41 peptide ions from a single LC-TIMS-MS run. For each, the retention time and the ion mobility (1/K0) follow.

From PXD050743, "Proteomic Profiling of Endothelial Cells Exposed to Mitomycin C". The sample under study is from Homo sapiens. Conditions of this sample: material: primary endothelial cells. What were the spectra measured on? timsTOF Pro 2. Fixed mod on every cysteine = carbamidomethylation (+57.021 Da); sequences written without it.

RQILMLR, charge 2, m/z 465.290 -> 1/K0 0.839, RT 15.3 min
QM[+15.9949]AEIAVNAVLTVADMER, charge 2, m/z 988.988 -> 1/K0 1.140, RT 55.3 min
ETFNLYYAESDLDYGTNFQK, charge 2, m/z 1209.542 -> 1/K0 1.263, RT 50.7 min
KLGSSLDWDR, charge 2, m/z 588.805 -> 1/K0 0.893, RT 19.8 min
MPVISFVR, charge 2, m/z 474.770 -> 1/K0 0.798, RT 40.6 min
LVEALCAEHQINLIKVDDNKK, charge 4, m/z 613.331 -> 1/K0 0.840, RT 32.2 min
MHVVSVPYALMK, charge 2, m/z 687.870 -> 1/K0 0.974, RT 37.3 min
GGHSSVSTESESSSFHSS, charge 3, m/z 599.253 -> 1/K0 0.824, RT 8.2 min
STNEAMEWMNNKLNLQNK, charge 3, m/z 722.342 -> 1/K0 0.867, RT 38.0 min
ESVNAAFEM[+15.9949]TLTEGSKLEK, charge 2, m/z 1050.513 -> 1/K0 1.298, RT 40.1 min
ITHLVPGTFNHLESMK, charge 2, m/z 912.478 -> 1/K0 1.140, RT 29.9 min
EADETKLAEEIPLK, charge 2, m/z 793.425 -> 1/K0 1.090, RT 32.0 min
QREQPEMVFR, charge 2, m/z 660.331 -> 1/K0 0.949, RT 17.1 min
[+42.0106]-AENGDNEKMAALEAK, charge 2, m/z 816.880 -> 1/K0 1.069, RT 17.2 min
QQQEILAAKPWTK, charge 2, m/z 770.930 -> 1/K0 1.056, RT 23.6 min
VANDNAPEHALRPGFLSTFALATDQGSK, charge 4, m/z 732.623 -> 1/K0 1.003, RT 47.0 min
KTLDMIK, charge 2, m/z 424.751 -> 1/K0 0.784, RT 12.6 min
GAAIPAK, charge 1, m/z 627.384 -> 1/K0 0.997, RT 6.3 min
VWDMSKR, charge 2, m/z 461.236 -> 1/K0 0.816, RT 11.0 min
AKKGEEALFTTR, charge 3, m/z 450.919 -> 1/K0 0.726, RT 11.9 min
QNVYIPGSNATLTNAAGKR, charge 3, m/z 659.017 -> 1/K0 0.941, RT 24.2 min
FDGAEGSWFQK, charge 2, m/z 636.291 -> 1/K0 0.907, RT 29.8 min
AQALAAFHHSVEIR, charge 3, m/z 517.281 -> 1/K0 0.847, RT 21.4 min
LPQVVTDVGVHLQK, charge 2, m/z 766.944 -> 1/K0 1.098, RT 34.5 min
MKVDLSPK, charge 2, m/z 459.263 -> 1/K0 0.825, RT 14.2 min
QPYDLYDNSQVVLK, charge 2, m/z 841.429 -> 1/K0 1.080, RT 34.8 min
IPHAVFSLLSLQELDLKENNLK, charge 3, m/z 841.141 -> 1/K0 1.047, RT 56.5 min
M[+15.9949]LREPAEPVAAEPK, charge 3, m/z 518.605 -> 1/K0 0.875, RT 14.2 min
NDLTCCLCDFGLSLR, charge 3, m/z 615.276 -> 1/K0 0.851, RT 54.6 min
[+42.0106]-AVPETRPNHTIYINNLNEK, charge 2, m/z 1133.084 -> 1/K0 1.244, RT 27.3 min
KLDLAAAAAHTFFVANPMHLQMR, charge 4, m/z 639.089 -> 1/K0 0.926, RT 54.9 min
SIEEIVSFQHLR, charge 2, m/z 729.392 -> 1/K0 1.017, RT 38.7 min
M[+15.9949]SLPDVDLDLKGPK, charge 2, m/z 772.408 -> 1/K0 1.046, RT 34.4 min
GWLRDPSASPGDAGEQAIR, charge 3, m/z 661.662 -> 1/K0 0.808, RT 24.9 min
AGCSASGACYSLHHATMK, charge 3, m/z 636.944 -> 1/K0 0.890, RT 10.7 min
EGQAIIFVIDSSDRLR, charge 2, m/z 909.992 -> 1/K0 1.186, RT 48.2 min
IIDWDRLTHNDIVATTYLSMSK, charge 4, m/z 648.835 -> 1/K0 0.875, RT 53.9 min
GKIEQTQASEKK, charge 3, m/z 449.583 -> 1/K0 0.737, RT 5.2 min
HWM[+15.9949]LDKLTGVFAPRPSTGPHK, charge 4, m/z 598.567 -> 1/K0 0.883, RT 35.6 min
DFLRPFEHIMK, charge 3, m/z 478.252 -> 1/K0 0.774, RT 43.4 min
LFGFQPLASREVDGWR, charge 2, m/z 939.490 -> 1/K0 1.200, RT 55.0 min